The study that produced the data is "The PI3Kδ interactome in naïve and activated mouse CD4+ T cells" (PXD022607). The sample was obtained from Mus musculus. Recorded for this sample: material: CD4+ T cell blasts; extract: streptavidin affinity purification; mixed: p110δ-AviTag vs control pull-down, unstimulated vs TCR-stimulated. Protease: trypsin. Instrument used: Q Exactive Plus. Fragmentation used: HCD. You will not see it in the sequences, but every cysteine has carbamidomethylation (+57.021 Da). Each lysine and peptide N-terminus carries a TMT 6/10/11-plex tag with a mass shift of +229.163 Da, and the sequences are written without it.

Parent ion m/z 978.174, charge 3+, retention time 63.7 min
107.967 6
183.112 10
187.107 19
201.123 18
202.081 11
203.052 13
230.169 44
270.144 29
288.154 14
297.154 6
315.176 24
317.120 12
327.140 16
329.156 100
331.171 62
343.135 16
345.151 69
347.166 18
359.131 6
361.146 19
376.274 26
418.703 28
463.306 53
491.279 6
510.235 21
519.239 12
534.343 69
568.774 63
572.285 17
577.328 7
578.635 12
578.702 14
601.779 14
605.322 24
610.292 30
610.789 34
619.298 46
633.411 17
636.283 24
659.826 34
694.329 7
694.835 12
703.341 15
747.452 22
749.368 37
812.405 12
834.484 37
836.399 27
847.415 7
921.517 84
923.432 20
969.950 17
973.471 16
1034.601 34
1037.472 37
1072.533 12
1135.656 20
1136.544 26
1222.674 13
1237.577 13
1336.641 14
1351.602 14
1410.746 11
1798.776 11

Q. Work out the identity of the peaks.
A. y1 at 376.274, y2 at 463.306, y3 at 534.343, y4 at 633.411, y5 at 747.452, y6 at 834.484, y7 at 921.517, y8 at 1034.601, y9 at 1135.656, y10 at 1222.674, y12 at 1410.746, b4 at 636.283, b5 at 749.368, b6 at 836.399, b7 at 923.432, b8 at 1037.472, b9 at 1136.544, b10 at 1237.577, b4-CH4SO at 572.285, b8-CH4SO at 973.471, int. LSS-H2O at 270.144, int. LSS at 288.154, cleaved tag at 230.169

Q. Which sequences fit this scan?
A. M[Oxidation]SGDLSSNVTVSVTSSTISSNVASK - 99%

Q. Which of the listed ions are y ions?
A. y1, y2, y3, y4, y5, y6, y7, y8, y9, y10 and y12.